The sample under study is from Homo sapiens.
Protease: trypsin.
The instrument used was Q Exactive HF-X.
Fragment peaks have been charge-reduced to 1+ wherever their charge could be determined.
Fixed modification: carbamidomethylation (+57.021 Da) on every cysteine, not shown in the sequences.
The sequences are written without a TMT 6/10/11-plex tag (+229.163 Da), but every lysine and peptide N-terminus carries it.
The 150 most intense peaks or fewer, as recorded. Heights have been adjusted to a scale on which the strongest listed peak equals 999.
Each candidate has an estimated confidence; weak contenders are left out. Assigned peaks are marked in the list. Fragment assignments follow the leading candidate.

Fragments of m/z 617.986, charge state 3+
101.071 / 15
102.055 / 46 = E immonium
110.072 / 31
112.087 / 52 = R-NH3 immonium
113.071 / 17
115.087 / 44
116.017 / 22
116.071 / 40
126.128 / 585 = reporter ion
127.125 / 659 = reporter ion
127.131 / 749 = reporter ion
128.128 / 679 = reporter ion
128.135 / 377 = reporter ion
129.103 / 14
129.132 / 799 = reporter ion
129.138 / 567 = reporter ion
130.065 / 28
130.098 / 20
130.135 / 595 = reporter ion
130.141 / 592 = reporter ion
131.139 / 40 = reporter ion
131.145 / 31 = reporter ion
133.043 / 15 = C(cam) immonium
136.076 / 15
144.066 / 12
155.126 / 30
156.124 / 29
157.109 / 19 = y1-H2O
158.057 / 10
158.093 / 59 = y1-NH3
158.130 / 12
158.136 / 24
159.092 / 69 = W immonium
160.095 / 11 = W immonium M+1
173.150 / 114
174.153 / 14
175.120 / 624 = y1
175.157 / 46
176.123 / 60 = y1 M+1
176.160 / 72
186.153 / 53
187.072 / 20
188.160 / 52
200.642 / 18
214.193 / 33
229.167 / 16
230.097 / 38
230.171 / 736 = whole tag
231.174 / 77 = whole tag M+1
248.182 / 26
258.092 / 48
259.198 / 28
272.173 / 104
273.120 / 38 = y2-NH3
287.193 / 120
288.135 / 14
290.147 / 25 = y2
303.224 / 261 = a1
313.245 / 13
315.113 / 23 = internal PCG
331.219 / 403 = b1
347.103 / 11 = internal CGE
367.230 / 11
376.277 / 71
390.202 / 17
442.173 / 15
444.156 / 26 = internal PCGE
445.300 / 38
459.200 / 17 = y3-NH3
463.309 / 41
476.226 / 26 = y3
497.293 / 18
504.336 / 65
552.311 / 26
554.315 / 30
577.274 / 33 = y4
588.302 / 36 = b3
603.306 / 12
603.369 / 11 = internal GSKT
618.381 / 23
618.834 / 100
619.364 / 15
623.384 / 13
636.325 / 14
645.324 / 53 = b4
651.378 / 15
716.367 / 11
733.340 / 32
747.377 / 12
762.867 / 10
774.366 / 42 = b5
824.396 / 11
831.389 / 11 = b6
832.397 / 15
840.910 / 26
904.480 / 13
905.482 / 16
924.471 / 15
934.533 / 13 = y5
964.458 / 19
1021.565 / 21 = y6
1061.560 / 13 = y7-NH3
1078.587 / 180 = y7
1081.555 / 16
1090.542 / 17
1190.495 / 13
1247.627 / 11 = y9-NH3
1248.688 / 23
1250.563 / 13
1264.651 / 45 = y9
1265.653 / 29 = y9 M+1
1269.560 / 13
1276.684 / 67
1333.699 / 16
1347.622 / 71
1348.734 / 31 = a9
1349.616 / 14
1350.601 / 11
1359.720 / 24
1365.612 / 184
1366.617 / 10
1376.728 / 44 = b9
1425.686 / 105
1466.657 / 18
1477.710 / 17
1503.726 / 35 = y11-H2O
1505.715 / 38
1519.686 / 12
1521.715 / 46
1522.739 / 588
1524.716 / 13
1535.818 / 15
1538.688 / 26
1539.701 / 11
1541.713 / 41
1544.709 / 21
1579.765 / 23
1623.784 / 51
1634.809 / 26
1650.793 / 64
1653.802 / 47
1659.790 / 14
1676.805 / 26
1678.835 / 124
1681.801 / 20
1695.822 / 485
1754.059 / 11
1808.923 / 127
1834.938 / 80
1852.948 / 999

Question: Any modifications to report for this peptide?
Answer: No modifications to list.

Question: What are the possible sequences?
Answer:
1. TPCGEGSKTWDR: high, 99%

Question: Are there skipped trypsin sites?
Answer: The sequence shows 1: after K8.